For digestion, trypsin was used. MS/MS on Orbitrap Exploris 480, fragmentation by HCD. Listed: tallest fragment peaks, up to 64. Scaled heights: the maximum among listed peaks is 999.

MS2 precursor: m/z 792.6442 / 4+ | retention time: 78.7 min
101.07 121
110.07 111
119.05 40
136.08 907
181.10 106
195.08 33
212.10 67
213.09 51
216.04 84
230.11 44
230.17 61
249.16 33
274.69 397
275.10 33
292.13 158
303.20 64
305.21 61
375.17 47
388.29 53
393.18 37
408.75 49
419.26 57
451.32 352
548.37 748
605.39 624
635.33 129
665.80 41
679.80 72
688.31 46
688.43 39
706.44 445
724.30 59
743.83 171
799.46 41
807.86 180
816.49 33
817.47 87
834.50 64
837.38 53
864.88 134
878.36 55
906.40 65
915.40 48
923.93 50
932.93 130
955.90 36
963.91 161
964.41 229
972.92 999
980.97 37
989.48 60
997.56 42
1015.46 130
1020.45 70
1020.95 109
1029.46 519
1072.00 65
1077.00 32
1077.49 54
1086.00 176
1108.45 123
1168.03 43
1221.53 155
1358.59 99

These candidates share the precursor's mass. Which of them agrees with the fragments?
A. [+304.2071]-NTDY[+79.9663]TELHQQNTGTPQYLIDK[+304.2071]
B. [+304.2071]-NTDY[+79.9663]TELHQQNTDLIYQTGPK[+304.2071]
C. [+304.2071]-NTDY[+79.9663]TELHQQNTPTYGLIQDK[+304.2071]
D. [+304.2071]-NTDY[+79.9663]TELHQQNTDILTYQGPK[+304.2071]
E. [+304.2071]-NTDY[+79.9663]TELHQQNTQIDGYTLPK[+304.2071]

The answer is [+304.2071]-NTDY[+79.9663]TELHQQNTDLIYQTGPK[+304.2071], option B. The b and y ion matches total 12 for A, 22 for B, 12 for C, 20 for D and 14 for E.

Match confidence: 99%
Peak labels:
Imm-Q: 101.07
Imm-H: 110.07
Imm-Y: 136.08
internal QT-H2O: 212.10
Imm-Y(ph): 216.04
internal QT: 230.11
y2++: 274.69
internal YQ: 292.13
y3++: 303.20
cleaved tag: 305.21
internal YQT-H2O: 375.17
internal YQT: 393.18
y5-H2O++: 408.75
b1+: 419.26
y1+: 451.32
y2+: 548.37
y3+: 605.39
b3+: 635.33
b8++: 679.80
y4-H2O+: 688.43
y4+: 706.44
b9++: 743.83
b10++: 807.86
y5-H2O+: 816.49
y5-NH3+: 817.47
y5+: 834.50
b11++: 864.88
b4+: 878.36
b12-H2O++: 906.40
b12++: 915.40
b13-H2O++: 963.91
b13-NH3++: 964.41
b13++: 972.92
y6+: 997.56
b14-H2O++: 1020.45
b14-NH3++: 1020.95
b14++: 1029.46
b15-H2O++: 1077.00
b15-NH3++: 1077.49
b15++: 1086.00
b6+: 1108.45
b7+: 1221.53
b8+: 1358.59